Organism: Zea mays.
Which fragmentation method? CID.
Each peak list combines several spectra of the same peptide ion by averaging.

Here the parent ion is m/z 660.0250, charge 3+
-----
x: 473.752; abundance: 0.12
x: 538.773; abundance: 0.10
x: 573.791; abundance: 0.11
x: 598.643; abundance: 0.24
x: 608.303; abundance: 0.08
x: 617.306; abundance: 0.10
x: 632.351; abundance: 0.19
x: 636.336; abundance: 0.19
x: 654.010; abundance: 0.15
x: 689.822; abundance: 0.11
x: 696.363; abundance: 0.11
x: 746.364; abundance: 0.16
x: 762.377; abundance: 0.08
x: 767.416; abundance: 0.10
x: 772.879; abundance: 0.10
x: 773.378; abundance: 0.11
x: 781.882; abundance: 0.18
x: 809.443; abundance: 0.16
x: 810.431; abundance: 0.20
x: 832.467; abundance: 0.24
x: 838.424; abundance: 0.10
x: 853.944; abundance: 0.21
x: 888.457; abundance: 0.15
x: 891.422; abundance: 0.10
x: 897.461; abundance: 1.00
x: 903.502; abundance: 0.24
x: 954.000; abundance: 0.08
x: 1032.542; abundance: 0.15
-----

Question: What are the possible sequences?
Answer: ALSSSHLLHEASLSELVGK, probability 99%

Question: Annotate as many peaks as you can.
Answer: 473.75: b9 2+; 573.79: b11 2+; 598.64: y17 3+; 608.30: b12-H2O 2+; 617.31: b12 2+; 632.35: y6; 636.34: y18 3+; 654.01: prec-H2O 3+; 696.36: b7; 772.88: b15-H2O 2+; 773.38: b15-H2O 2+ isotope; 781.88: b15 2+; 809.44: b8; 810.43: y15 2+; 832.47: y8; 838.42: b16 2+; 853.94: y16 2+; 888.46: y17-H2O 2+; 897.46: y17 2+; 903.50: y9; 954.00: y18 2+; 1032.54: y10